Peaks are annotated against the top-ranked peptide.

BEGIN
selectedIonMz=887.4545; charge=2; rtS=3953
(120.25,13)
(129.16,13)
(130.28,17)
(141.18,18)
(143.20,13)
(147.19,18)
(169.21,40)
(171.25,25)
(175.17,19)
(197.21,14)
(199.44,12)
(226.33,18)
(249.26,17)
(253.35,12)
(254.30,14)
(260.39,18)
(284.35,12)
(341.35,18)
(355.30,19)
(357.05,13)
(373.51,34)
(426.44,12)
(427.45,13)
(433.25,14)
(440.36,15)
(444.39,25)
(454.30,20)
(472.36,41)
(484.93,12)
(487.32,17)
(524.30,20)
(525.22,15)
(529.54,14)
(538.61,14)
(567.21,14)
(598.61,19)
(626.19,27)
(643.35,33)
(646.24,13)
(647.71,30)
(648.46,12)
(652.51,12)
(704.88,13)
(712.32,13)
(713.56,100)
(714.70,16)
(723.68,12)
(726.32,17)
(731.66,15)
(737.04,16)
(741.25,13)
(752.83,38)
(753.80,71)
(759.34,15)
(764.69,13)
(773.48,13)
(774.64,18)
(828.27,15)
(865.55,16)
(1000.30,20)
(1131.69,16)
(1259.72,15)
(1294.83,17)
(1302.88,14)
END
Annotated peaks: 713.56 -> y6, 472.36 -> b5, 373.51 -> y3, 643.35 -> b6, 444.39 -> a5, 171.25 -> b2, 454.30 -> b5-H2O, 355.30 -> b4-H2O or y3-H2O, 260.39 -> y2, 147.19 -> y1, 774.64 -> b7, 487.32 -> y4, 130.28 -> y1-NH3, 714.70 -> y6 13C, 1131.69 -> y10, 759.34 -> y13++, 1302.88 -> y11, 129.16 -> y1-H2O, 143.20 -> a2
Potential peptides:
#1 GLSDVK(carb)MATDPENIIK (fairly confident, 85%)
Modified residues: carbamylation on K6; Elemental formula: C75H128N20O27S; Calculated mass: 1772.8979 Da; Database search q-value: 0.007

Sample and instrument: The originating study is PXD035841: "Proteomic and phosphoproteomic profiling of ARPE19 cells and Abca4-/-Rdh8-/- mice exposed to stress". The study's record names Homo sapiens and Mus musculus. The sample: genotype: Abca4-/-Rdh8-/- double knockout; material: retina. Enzyme: trypsin. Precursors were fragmented using HCD; instrument: Orbitrap Fusion Lumos. Fragment masses are of low resolution, good to about 0.5 m/z.